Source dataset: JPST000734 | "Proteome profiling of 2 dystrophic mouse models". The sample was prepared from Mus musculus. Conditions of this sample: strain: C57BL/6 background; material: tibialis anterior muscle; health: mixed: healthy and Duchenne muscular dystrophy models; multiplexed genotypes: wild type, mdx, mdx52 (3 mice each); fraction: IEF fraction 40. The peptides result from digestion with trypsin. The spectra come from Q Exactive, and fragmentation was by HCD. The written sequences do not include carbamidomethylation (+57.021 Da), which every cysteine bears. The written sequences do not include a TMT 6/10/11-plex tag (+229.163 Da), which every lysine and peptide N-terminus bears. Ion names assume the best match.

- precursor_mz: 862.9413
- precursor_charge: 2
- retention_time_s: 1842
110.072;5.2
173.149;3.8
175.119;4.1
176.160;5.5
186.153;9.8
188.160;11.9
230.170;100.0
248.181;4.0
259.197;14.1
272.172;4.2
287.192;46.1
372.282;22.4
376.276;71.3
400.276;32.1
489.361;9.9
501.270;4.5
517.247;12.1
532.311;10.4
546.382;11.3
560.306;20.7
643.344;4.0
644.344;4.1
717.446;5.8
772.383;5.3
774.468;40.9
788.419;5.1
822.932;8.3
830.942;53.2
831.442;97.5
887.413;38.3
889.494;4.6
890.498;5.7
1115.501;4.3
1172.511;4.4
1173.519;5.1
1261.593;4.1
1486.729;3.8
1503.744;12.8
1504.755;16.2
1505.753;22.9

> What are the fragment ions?
* 230.170 = whole tag
* 831.442 = parent-CH4SO²⁺ isotope
* 376.276 = y1
* 830.942 = parent-CH4SO²⁺
* 287.192 = b1
* 774.468 = y6
* 887.413 = b6-CH4SO
* 400.276 = b2
* 372.282 = a2
* 560.306 = b3
* 259.197 = a1
* 546.382 = y3
* 532.311 = a3
* 489.361 = y2
* 717.446 = y5
* 772.383 = b5-CH4SO
* 889.494 = y7
* 1115.501 = b9-CH4SO
* 643.344 = b4-CH4SO

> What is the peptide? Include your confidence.
GICM[+15.9949]EDGGNGIK
Est. probability: 99%
Other possibilities: nothing close

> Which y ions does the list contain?
y1, y2, y3, y5, y6 and y7.

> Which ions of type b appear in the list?
b1, b2 and b3.